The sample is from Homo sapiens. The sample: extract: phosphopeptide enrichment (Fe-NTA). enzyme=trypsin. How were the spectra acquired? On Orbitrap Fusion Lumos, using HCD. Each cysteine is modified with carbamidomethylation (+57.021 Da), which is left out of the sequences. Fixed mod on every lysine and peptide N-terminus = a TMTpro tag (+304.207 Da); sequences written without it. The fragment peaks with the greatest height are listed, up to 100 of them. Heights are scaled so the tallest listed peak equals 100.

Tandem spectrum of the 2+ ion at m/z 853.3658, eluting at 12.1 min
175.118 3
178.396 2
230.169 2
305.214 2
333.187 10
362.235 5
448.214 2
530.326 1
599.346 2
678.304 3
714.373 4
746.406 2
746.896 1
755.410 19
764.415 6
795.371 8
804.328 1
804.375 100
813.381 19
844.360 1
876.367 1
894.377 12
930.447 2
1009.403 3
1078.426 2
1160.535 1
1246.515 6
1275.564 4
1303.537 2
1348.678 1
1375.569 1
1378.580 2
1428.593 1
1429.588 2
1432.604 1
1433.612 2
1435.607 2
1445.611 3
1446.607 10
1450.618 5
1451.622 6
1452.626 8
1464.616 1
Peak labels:
mz,ion
175.118,y1
333.187,y3
448.214,y4
678.304,y6
894.377,y8
1009.403,y9
362.235,b1
530.326,b3
876.367,y8-H2O
1078.426,y10-H3PO4
1246.515,y12-H3PO4
599.346,b4-H3PO4
714.373,b5-H3PO4
930.447,b7-H3PO4
1160.535,b9-H3PO4
1275.564,b10-H3PO4
804.375,p-H3PO4 2+
844.360,p-H2O 2+
305.214,whole tag
Leading candidate: GPAS[+79.9663]DSETEDASR [0.99]
Formula: C58[13C]7H106N17[15N]2O32P | Calculated monoisotopic mass: 1704.7164 Da | Error: +0.4 ppm | Share of listed intensity explained: 61% | Backbone bonds with an ion: 8 of 12 | Residues whose order the peaks leave open: P2-A3, S6-E7, T8-E9, A11-S12